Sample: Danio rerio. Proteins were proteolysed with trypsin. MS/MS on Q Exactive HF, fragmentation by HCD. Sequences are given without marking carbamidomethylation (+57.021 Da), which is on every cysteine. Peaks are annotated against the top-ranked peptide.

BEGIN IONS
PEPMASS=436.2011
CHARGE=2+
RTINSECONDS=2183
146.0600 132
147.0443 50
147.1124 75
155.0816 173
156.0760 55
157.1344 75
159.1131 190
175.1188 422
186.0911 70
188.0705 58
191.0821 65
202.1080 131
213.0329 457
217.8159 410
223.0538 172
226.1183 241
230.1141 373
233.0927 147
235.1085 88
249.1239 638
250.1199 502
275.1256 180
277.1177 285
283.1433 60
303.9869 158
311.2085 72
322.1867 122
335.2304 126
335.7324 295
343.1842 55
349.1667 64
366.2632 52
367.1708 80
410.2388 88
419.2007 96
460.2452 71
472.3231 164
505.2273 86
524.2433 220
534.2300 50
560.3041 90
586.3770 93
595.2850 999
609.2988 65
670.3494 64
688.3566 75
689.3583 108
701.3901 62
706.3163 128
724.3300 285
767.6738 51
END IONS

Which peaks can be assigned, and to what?
- 175.1188: y(1)
- 249.1239: a(2)
- 277.1177: b(2)
- 419.2007: y(3)-H2O
- 524.2433: y(4)
- 595.2850: y(5)
- 706.3163: y(6)-H2O
- 724.3300: y(6)

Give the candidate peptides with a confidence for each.
#1 FEASFDR [90%]

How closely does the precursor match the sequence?
The mass error is +0.5 ppm, as the calculated m/z is 436.2009.

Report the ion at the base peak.
The signal at m/z 595.2850 corresponds to y(5), namely the last 5 residues (ASFDR), charge 1+.

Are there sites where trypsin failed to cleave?
Count: 0.

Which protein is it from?
Guanine nucleotide-binding protein subunit gamma (si:dkey-204f11.64, X1WBG0), residues 21 to 27.